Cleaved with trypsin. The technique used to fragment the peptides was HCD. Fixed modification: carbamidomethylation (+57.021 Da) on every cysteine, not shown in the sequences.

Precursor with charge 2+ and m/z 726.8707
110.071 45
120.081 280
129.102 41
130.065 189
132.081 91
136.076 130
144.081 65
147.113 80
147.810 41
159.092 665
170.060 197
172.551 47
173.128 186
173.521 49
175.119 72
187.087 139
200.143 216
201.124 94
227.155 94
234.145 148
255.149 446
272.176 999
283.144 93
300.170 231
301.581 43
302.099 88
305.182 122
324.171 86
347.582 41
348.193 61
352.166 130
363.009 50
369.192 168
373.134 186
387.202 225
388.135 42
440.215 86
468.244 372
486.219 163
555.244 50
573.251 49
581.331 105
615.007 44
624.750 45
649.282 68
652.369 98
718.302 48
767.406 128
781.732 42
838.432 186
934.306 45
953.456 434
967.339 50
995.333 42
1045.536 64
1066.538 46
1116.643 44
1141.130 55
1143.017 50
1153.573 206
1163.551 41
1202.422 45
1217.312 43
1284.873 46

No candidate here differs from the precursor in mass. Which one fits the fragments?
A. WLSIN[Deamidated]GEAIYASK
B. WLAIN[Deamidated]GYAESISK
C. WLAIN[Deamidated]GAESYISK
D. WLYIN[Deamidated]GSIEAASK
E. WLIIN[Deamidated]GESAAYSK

Candidate A: WLSIN[Deamidated]GEAIYASK. Per candidate, the matched b and y ions number 12 for A, 4 for B, 4 for C, 5 for D and 5 for E.

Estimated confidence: near certain, 99%
Matched peaks:
m/z 129.102: y1-H2O
m/z 136.076: imm(Y)
m/z 147.113: y1
m/z 159.092: imm(W)
m/z 173.128: internal LS-CO
m/z 201.124: internal LS
m/z 234.145: y2
m/z 272.176: a2
m/z 300.170: b2
m/z 302.099: internal N[Deamidated]GE
m/z 305.182: y3
m/z 348.193: internal AIY
m/z 369.192: b3-H2O
m/z 373.134: internal N[Deamidated]GEA
m/z 387.202: b3
m/z 468.244: y4
m/z 581.331: y5
m/z 652.369: y6
m/z 838.432: y8
m/z 953.456: y9
m/z 1066.538: y10
m/z 1153.573: y11